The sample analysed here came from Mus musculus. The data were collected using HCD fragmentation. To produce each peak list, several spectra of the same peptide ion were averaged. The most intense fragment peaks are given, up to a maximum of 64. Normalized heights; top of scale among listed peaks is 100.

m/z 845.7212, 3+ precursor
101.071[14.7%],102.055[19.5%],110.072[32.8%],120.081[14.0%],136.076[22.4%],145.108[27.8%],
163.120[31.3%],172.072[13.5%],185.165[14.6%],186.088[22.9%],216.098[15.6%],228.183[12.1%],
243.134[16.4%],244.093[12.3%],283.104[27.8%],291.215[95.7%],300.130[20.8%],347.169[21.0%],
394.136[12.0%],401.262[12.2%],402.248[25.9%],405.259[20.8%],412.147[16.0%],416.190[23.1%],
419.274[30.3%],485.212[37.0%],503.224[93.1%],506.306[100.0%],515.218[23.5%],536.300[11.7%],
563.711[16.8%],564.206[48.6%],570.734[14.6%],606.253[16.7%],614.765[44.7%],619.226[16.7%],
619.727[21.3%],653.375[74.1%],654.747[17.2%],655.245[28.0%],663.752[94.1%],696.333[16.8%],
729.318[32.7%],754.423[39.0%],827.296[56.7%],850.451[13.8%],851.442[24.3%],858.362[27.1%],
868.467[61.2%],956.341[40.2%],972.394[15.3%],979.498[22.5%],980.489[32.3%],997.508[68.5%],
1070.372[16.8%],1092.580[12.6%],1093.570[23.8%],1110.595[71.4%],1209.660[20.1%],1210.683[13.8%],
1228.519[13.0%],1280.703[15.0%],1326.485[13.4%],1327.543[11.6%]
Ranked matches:
#1 (itraq4)-SDSS(ph)PEENGQAVLENTFSQK(itraq4): 60%
#2 (itraq4)-SDS(ph)SPEENGQAVLENTFSQK(itraq4): 40%
Fragment ions under the best match: y3 (506.306) | y1 (291.215) | b4-H3PO4 (503.224) | y4 (653.375) | y8 (1110.595) | y7 (997.508) | y6 (868.467) | b6 (827.296) | b7 (956.341) | y5 (754.423) | b6-H3PO4 (729.318) | y7-NH3 (980.489) | y2 (419.274) | cleaved tag (145.108) | b7-H3PO4 (858.362) | y2-NH3 (402.248) | y6-NH3 (851.442) | y8-NH3 (1093.570) | b3-H2O (416.190) | int(GQ) (186.088) | y7-H2O (979.498) | b2 (347.169) | int(NGQ) (300.130) | y9 (1209.660) | imm(E) (102.055) | b8 (1070.372) | int(LE) (243.134) | int(NT) (216.098) | y10 (1280.703) | imm(Q) (101.071) | imm(F) (120.081) | y6-H2O (850.451) | y9+i (1210.683) | int(NG) (172.072) | b11-H3PO4 (1228.519) | y8-H2O (1092.580) | int(EN) (244.093) | y2-H2O (401.262)